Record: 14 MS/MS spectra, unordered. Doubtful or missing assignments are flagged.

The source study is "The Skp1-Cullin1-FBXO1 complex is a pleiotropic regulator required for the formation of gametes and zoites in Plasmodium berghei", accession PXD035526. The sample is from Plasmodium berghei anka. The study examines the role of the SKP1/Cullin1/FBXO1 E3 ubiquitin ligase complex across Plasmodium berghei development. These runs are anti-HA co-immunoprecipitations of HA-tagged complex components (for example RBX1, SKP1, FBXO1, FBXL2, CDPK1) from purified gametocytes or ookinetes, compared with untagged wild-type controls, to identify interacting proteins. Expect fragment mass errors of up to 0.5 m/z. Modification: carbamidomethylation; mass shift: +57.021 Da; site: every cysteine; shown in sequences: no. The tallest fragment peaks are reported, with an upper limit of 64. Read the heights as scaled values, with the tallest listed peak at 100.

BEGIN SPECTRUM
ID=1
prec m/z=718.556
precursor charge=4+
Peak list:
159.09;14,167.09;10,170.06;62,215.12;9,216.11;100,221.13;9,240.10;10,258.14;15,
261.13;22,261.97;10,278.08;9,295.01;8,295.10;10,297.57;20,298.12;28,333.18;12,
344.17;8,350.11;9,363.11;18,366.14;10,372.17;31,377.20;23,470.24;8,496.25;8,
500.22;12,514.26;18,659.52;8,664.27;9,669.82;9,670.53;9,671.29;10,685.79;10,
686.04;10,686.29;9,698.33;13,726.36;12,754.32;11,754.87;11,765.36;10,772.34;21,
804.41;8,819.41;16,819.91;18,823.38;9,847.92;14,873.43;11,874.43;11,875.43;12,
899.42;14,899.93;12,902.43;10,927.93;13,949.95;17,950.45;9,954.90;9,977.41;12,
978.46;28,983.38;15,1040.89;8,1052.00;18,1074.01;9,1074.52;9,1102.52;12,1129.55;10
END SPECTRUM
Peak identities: -
Assignment: none found

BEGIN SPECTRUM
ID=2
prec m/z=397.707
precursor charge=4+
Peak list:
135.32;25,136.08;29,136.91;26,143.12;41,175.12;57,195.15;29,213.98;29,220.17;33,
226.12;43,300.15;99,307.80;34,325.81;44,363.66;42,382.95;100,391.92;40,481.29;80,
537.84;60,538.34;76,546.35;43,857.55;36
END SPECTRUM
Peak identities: -
Assignment: no peptide assigned

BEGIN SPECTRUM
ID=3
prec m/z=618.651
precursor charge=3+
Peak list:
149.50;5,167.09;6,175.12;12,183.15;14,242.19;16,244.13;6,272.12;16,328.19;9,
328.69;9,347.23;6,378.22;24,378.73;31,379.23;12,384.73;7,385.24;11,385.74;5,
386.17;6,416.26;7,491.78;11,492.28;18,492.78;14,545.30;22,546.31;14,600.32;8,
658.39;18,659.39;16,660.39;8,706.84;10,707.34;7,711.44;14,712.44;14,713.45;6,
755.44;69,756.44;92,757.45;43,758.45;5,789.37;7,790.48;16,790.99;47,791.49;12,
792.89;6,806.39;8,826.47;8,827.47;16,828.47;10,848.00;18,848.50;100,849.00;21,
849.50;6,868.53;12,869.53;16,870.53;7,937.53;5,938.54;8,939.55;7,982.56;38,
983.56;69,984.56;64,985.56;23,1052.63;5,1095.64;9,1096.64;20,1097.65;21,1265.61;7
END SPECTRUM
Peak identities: -
Assignment: unknown

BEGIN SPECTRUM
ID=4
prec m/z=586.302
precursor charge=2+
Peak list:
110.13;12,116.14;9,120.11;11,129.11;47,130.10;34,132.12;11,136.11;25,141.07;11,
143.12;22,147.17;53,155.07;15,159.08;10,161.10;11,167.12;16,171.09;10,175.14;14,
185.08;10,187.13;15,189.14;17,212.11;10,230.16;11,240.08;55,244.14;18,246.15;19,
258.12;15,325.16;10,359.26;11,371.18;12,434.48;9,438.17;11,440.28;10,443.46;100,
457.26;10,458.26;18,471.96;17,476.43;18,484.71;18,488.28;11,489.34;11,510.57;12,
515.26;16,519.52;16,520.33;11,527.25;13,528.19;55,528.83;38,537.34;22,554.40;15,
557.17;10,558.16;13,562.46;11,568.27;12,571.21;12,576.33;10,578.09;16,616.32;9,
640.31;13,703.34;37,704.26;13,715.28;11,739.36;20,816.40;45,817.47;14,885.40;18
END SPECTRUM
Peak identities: y_1-H2O = 129.11, y_1 = 147.17, a_2 = 161.10, b_2-H2O = 171.09, b_2 = 189.14, y_2 = 246.15, b_3-H3PO4 = 258.12, y_3 = 359.26, b_4-H3PO4 = 371.18, y_8-H3PO4++ = 443.46, b_5-H3PO4 = 458.26, y_4 = 488.28, prec-H3PO4++ = 537.34, y_5 = 616.32, y_6 = 703.34, y_6 isotope = 704.26, b_7-H3PO4 = 715.28, y_7 = 816.40, y_7 isotope = 817.47, y_8-H3PO4 = 885.40
Assignment: STS[Phospho]ISKEIVK
How sure: 70%
Close rivals: STSIS[Phospho]KEIVK [25%]
The fragments leave the site open.

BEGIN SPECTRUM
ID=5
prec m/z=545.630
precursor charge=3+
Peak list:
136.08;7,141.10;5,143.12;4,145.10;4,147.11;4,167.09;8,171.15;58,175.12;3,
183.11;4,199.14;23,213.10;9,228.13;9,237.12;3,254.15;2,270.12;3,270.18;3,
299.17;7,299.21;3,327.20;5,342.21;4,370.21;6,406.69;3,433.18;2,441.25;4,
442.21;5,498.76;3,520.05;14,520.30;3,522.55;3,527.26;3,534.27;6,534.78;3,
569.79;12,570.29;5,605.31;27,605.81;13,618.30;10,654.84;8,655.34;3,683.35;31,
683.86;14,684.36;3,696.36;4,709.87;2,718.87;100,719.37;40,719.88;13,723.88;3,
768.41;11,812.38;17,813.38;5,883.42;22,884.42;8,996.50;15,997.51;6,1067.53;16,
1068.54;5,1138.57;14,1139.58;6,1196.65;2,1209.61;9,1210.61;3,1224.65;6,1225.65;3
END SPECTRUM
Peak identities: b_10++ = 534.27, y_4 = 569.79, y_6-H3PO4 = 683.86
Assignment: VQILAESIN[Deamidated]PIKT[Phospho]K
How sure: 95%

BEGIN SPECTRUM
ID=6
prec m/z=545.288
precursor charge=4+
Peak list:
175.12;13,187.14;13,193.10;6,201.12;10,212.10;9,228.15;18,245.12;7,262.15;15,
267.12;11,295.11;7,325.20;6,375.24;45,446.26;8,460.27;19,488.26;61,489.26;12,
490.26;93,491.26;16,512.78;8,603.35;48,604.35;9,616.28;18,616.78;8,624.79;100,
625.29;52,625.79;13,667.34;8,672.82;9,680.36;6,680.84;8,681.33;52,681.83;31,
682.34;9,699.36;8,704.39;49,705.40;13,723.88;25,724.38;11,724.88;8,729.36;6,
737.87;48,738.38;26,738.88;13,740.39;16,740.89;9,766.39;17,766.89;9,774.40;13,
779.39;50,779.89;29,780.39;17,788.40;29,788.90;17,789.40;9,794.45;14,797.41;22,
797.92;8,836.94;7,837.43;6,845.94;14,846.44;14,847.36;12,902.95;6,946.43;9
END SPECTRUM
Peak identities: -
Assignment: not identified

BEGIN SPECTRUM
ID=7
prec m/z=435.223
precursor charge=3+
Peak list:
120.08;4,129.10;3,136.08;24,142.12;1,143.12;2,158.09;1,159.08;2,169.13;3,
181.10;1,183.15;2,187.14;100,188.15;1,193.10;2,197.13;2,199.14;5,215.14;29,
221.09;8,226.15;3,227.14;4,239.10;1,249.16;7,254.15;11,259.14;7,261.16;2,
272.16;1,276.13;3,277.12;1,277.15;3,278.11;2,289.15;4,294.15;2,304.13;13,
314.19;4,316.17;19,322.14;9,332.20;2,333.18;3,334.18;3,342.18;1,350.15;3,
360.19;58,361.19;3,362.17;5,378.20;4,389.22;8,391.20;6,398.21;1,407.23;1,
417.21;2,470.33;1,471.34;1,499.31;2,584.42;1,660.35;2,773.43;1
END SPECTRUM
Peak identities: -
Assignment: unidentified

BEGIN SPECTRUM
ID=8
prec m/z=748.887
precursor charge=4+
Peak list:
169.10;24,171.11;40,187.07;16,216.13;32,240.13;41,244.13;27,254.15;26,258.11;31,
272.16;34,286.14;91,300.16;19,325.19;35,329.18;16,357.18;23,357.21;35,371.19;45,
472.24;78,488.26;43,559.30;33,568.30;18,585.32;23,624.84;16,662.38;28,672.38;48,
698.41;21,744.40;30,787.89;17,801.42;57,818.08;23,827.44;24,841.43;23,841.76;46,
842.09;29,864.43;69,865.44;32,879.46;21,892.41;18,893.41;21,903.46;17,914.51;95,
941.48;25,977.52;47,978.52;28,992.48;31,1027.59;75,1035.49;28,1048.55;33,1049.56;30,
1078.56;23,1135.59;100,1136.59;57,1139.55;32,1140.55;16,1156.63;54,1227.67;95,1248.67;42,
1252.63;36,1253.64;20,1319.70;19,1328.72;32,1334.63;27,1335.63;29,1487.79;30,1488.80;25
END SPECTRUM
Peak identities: -
Assignment: none found

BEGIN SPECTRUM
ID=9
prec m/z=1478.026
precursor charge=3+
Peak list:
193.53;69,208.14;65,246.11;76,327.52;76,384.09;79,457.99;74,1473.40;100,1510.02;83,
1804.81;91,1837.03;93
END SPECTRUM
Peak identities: -
Assignment: no reliable match

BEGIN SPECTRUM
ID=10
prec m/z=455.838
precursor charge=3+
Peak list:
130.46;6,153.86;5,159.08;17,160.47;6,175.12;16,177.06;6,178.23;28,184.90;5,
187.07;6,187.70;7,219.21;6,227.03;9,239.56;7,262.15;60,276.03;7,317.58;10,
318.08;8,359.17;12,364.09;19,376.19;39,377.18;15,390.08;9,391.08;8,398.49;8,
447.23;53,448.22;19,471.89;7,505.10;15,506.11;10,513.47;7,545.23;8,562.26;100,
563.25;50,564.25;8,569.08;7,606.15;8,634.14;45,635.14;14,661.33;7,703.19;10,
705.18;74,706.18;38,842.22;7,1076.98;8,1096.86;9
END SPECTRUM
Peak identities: y_2 = 262.15, y_3-H2O = 359.17, b_4-H2O = 505.10, y_9++ = 569.08
Assignment: NNT[Phospho]IS[Phospho]N[Deamidated]IAN[Deamidated]DK
How sure: 25%
Close rivals: NN[Deamidated]T[Phospho]IS[Phospho]N[Deamidated]IANDK [15%]; NNT[Phospho]IS[Phospho]N[Deamidated]IANDK isolated at M+1 [10%]; N[Deamidated]NT[Phospho]IS[Phospho]N[Deamidated]IANDK [10%]

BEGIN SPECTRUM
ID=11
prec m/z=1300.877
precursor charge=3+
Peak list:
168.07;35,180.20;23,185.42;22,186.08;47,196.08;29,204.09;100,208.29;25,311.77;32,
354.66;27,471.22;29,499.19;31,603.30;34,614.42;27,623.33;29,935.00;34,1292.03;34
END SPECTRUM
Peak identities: -
Assignment: no reliable match

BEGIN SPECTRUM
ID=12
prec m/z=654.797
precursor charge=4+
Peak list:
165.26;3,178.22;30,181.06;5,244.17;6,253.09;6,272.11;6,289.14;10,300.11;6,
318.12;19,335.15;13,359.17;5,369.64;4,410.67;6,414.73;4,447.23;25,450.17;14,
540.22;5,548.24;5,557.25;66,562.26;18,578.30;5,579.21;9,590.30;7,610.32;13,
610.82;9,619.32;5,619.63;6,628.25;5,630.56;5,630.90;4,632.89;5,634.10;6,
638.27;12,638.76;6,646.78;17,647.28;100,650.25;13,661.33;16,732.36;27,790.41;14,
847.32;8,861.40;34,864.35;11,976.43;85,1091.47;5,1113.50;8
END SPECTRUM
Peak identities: -
Assignment: no reliable match

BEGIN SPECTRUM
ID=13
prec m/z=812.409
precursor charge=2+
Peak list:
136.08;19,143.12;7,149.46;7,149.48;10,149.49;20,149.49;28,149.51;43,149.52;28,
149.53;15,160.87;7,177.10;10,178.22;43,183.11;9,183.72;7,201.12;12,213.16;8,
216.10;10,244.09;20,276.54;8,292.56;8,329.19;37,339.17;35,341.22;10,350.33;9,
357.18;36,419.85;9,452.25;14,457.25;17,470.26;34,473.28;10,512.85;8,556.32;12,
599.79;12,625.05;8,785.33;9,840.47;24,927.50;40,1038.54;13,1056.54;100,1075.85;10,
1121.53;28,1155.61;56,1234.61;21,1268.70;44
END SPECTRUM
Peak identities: a_2 = 201.12, a_3 = 329.19, b_3-H2O or y_2-NH3 = 339.17, b_3 = 357.18, y_3-NH3 or b_4-H2O = 452.25, b_4 = 470.26, b_8 = 927.50, y_9-H3PO4 = 1056.54, b_10 = 1155.61, b_11 = 1268.70
Assignment: IDKIDN[Deamidated]NLLN[Deamidated]IT[Phospho]R
How sure: 55%
Close rivals: IDKIDNN[Deamidated]LLN[Deamidated]IT[Phospho]R [25%]; IDKIDN[Deamidated]NLLNIT[Phospho]R isolated at M+1 [10%]

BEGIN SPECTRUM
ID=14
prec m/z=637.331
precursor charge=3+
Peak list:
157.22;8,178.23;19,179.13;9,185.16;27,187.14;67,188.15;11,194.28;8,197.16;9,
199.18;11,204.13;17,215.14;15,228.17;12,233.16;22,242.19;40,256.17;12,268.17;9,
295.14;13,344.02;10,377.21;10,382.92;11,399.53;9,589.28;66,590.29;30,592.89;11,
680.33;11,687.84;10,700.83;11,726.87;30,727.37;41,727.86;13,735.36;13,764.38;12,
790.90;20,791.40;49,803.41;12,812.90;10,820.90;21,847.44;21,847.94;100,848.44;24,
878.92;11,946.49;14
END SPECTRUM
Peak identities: -
Assignment: no confident match